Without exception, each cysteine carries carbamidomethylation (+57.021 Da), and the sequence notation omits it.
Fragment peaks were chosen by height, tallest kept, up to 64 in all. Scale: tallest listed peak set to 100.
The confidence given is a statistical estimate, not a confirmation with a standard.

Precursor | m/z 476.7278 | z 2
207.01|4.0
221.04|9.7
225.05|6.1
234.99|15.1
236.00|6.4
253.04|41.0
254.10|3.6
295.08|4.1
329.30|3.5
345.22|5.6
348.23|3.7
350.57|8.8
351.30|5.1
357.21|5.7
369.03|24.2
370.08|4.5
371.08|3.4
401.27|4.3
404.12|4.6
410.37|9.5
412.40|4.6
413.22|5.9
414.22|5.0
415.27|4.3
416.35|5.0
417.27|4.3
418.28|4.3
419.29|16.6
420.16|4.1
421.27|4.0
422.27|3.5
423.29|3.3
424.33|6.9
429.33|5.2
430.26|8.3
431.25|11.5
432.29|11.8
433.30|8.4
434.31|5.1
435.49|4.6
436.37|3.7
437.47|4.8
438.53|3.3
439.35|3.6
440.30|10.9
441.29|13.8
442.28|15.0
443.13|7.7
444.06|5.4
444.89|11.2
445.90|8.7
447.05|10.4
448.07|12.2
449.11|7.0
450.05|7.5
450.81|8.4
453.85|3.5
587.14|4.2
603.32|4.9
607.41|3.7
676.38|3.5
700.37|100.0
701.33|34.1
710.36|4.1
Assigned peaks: 345.22 is y3+ | 603.32 is y5+ | 700.37 is y6+ | 419.29 is y7++ | 253.04 is b2+ | 234.99 is b2-H2O+ | 225.05 is a2+ | 701.33 is y6+ isotope
Candidate peptides:
  DHPEEGLR (prob. 0.95)
PTMs: none
Chemical formula: C39H61N13O15
Calculated monoisotopic mass: 951.4410 Da
Cleavages seen: 4 of 7
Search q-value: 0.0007
Protein: C2 domain-containing protein (TCDM_06709, V5BG00)
Location: 721-728
Taxon: Trypanosoma cruzi
Neutral mass: 951.441 Da
Order taken from the database: G6-R8

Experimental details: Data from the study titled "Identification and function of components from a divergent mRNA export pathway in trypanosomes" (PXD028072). Sample source (organism): Trypanosoma cruzi Dm28c. The sample was digested using trypsin. The instrument used was LTQ Orbitrap XL ETD. Fragment masses are of low resolution, good to about 0.5 m/z.